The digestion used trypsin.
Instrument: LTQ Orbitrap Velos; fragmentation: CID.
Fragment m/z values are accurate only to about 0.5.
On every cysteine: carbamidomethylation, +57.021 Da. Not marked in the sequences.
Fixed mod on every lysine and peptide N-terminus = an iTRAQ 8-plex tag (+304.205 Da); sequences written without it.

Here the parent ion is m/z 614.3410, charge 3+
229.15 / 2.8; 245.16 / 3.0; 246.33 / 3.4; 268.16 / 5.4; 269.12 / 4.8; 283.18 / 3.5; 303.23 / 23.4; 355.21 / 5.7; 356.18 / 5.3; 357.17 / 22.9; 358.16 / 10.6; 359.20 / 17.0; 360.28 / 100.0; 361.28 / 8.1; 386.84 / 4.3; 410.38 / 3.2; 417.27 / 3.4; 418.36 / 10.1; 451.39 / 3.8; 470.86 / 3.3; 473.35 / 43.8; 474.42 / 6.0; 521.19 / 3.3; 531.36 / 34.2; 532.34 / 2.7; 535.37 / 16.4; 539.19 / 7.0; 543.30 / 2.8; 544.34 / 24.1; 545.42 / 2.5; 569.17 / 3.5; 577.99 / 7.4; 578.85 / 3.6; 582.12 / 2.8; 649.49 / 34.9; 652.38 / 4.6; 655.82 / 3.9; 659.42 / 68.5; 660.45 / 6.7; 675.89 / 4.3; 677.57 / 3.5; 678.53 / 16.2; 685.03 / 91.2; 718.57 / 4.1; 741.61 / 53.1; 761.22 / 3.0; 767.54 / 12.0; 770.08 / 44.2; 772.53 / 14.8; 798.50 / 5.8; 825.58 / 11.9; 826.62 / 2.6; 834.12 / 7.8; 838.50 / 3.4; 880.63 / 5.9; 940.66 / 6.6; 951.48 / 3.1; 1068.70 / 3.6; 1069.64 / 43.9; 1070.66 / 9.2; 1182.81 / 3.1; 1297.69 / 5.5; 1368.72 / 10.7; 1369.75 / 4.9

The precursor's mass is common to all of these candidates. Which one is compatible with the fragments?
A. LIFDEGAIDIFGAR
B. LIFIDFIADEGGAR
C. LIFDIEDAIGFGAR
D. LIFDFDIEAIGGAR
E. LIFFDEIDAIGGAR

Option E. Matches (b and y ions) = 7 for A, 9 for B, 7 for C, 14 for D and 20 for E.

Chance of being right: 99%
Peak labels:
* 246.33 = y2
* 303.23 = y3
* 360.28 = y4
* 473.35 = y5
* 544.34 = y6
* 659.42 = y7
* 772.53 = y8
* 386.84 = y8++
* 451.39 = y9++
* 655.82 = y12++
* 418.36 = b1
* 531.36 = b2
* 678.53 = b3
* 825.58 = b4
* 940.66 = b5
* 1069.64 = b6
* 535.37 = b6++
* 1182.81 = b7
* 1297.69 = b8
* 649.49 = b8++
* 1368.72 = b9
* 685.03 = b9++
* 741.61 = b10++
* 770.08 = b11++
* 798.50 = b12++
* 834.12 = b13++
* 229.15 = y2-NH3
* 675.89 = b9-H2O++
* 361.28 = y4 iso1
* 474.42 = y5 iso1
* 532.34 = b2 iso1
* 545.42 = y6 iso1
* 826.62 = b4 iso1
* 1070.66 = b6 iso1
* 1369.75 = b9 iso1